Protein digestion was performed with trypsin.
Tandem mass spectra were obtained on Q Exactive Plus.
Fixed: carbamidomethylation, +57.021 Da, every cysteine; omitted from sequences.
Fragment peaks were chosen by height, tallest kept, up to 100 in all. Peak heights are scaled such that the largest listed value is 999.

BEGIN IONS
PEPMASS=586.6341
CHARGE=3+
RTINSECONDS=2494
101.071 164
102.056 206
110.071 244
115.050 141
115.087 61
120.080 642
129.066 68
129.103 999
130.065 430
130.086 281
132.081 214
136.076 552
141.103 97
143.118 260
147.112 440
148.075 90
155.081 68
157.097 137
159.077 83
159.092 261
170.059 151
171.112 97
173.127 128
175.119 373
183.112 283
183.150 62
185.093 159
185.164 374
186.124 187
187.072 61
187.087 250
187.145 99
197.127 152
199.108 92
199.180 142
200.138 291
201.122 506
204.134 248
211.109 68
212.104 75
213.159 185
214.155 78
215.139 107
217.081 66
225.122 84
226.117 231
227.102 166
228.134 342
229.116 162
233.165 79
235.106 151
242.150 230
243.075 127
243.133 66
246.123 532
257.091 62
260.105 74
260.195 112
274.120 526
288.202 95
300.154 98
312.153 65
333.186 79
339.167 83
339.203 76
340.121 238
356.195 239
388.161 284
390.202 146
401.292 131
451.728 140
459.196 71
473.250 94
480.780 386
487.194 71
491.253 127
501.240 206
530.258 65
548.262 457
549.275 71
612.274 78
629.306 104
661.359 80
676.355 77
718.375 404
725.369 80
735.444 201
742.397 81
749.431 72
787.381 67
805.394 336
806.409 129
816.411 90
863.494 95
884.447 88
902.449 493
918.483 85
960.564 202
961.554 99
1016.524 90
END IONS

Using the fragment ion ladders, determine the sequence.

Since the precursor at m/z 586.6341 has charge 3+, its neutral mass is 1756.880 Da.

Series: y; read from: C-terminus; start: water plus a proton (19.018):
y1 147.112: +128.094 = K
y2 204.134: +57.022 = G
y? 390.202: +186.068 = possibly W, or A + D, or E + G (order not shown)
y? 491.253: +101.051 = T
y? 548.262: +57.009 = G
y? 661.359: +113.097 = L/I
y? 718.375: +57.016 = G
y? 805.394: +87.019 = S
y? 902.449: +97.055 = P
From the last y ion to the whole peptide (MH+): 855.44 = a gap, left open

b fragments, read from the N-terminus, starting with one proton (1.007):
b2 274.120: +273.113 = possibly C(+57.02) + L/I, or S + W (order not shown)
b3 388.161: +114.041 = N
b4 501.240: +113.079 = L/I
b5 629.306: +128.066 = Q
b6 742.397: +113.091 = L/I

Joining the ladders at b 742.397 and y 902.449: 114.05 = N

From these steps alone: <273.113>NLQLNPSGLGT<186.068>GK. L is written for L/I.

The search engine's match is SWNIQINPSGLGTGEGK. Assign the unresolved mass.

SW weighs 273.111, for the gap of 273.113.
GE weighs 186.064, for the gap of 186.068.
Calculated mass 1756.874 Da; observed 1756.880 Da.

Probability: 0.99
Assignments: 129.10: y1-H2O, 246.12: y5 2+, 274.12: b2, 902.45: y10, 548.26: y6, 147.11: y1, 718.38: y8, 228.13: int GLG, 805.39: y9, 388.16: b3, 130.09: y1-NH3, 159.09: imm W, 187.09: y4-NH3 2+, 204.13: y2, 356.20: int NIQ, 501.24: b4, 102.06: imm E, 186.12: y2-H2O, 101.07: imm Q, 390.20: y4, 451.73: y10 2+, 491.25: y5, 629.31: b5, 473.25: a4, 884.45: y10-H2O, 742.40: b6, 661.36: y7, 725.37: b6-NH3, 612.27: b5-NH3, 787.38: y9-H2O, 530.26: y6-H2O